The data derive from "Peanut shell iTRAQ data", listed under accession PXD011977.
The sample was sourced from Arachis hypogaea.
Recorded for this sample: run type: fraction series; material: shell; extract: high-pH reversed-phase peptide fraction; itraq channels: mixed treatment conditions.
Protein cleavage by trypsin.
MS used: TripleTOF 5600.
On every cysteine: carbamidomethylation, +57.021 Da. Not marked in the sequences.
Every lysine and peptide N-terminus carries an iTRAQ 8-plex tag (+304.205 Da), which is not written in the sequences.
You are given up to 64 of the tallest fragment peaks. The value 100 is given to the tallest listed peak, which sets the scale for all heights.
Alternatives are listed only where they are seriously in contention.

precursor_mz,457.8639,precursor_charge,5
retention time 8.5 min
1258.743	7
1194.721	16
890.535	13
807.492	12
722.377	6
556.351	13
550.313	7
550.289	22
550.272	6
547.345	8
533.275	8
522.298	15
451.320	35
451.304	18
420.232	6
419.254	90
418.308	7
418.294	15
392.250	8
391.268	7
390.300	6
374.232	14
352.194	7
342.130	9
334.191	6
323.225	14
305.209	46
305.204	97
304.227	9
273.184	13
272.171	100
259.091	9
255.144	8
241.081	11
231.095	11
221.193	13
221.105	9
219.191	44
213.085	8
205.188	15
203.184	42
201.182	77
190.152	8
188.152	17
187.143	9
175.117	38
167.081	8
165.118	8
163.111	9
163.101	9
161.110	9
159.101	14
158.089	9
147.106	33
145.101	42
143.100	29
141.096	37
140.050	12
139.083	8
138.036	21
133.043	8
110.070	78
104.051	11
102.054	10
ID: IEETLHM[+15.9949]GGNKK
P(correct): 0.90
Formula: C78[13C]21H169N26[15N]3O29S
Calculated monoisotopic mass: 2284.2977 Da
Bond coverage: 5 of 11
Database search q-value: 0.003
Source protein: Uncharacterized protein (Ahy_A06g029141, A0A445CSM1)
Position in protein: 545-556
Protein's organism: Arachis hypogaea
Neutral mass: 2284.283 Da
Interpreted peaks:
Imm-H: 110.070
y1: 451.320
b1: 418.294
y5²⁺: 556.351
Imm-M: 104.051
b2: 547.345
y6: 1258.743
a1: 390.300